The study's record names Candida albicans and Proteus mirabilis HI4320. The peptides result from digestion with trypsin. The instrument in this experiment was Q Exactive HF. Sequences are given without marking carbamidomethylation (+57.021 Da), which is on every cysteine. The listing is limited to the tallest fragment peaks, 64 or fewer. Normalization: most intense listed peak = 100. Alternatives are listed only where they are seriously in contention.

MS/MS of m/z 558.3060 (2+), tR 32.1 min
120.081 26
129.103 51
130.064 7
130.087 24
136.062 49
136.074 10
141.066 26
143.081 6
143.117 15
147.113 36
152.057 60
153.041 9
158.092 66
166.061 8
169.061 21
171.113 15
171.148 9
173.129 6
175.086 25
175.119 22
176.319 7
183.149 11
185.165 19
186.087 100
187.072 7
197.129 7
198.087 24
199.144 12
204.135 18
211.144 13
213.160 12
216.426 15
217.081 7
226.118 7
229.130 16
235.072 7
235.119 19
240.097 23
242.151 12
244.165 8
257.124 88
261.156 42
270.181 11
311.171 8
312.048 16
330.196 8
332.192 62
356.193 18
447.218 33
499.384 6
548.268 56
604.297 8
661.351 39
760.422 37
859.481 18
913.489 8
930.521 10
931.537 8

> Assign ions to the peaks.
mz,ion
129.103,y1-H2O+
130.087,y1-NH3+
143.081,int. AA
143.117,int. AV-CO
147.113,y1+
158.092,a2+
169.061,b2-NH3+
171.113,int. AV
171.148,int. VV-CO
185.165,int. VI-CO
186.087,b2+
187.072,int. DA
199.144,int. VV
204.135,y2+
213.160,int. VI
217.081,int. TD
229.130,a3+
240.097,b3-NH3+
242.151,int. AAV
257.124,b3+
261.156,y3+
270.181,int. AVV
332.192,y4+
356.193,b4+
447.218,y5+
548.268,y6+
661.351,y7+
760.422,y8+
859.481,y9+
913.489,y10-NH3+
930.521,y10+

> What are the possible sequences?
NAAVVITDAGGK (99%)

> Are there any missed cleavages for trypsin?
Missed sites: 0.

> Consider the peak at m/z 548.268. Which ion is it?
m/z 548.268, ion y6+, the last 6 residues (TDAGGK), charge 1+.

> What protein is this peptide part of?
Major MR/P fimbria protein (mrpA, Q03011, Proteus mirabilis), residues 114 to 125.